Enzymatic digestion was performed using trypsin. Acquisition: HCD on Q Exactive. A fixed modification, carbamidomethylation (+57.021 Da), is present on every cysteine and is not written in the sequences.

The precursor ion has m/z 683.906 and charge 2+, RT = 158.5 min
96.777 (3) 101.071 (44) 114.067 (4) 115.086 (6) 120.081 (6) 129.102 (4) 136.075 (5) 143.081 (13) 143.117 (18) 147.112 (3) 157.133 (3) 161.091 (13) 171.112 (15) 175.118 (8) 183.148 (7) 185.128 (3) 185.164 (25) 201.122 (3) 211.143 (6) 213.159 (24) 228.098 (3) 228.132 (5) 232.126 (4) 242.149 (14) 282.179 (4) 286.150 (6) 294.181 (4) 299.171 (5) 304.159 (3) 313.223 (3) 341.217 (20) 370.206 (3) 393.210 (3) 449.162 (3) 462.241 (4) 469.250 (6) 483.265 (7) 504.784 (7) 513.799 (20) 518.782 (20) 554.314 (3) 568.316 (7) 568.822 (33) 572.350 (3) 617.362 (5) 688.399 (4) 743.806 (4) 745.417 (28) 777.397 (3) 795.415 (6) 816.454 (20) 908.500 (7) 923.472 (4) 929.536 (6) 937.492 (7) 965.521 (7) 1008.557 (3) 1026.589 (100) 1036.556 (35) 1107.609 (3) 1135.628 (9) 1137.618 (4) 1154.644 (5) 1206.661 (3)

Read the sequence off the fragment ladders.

The neutral mass calculated from the precursor m/z 683.906 and charge 2+ is 1365.797 Da.

y series (read from the C-terminus; start 19.018, water plus a proton):
y1 175.118: +156.100 = R
y2 304.159: +129.041 = E
y ion 617.362: +313.203 = residues not identified by this step
y ion 688.399: +71.037 = A
y ion 745.417: +57.018 = G
y ion 816.454: +71.037 = A
y ion 929.536: +113.082 = L/I
y ion 1026.589: +97.053 = P
y ion 1154.644: +128.055 = Q
Last y -> MH+ (whole peptide): 212.16 = a gap that fits L/I + V (order open)

Reading the b ions from the N-terminus, with a proton (1.007) as the start:
b2 213.159: +212.152 = a gap that fits L/I + V (order open)
b3 341.217: +128.058 = Q

Reading, N- to C-terminus: [gap 212.152]QPLAGA[gap 313.203]ER (unresolved stretches are given as masses). Each L may be isoleucine.

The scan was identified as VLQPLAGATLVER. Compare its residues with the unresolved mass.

- VL: calculated 212.152, observed 212.152
- TLV: calculated 313.200, observed 313.203
Its calculated mass is 1365.798 Da, and the precursor gives 1365.797.

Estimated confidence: very high, 99%
Assignments: 101.071 (Imm-Q) | 157.133 (LA-CO internal) | 175.118 (y(1)) | 183.148 (PL-CO internal) | 185.128 (LA internal) | 185.164 (a(2)) | 211.143 (PL internal) | 213.159 (b(2)) | 242.149 (LQ internal) | 282.179 (PLA internal) | 286.150 (y(2)-H2O) | 304.159 (y(2)) | 313.223 (a(3)) | 341.217 (b(3)) | 513.799 (y(10) 2+) | 568.822 (y(11)-H2O 2+) | 617.362 (y(5)) | 688.399 (y(6)) | 745.417 (y(7)) | 816.454 (y(8)) | 929.536 (y(9)) | 1026.589 (y(10)) | 1137.618 (y(11)-NH3) | 1154.644 (y(11))
Likely interfering peptide: VVMNHTIIGAVAAA (2+, m/z 683.88): 161.091 (y(2)) | 232.126 (y(3)) | 795.415 (b(7)) | 908.500 (b(8)) | 965.521 (b(9)) | 1036.556 (b(10)) | 1135.628 (b(11)) | 1206.661 (b(12))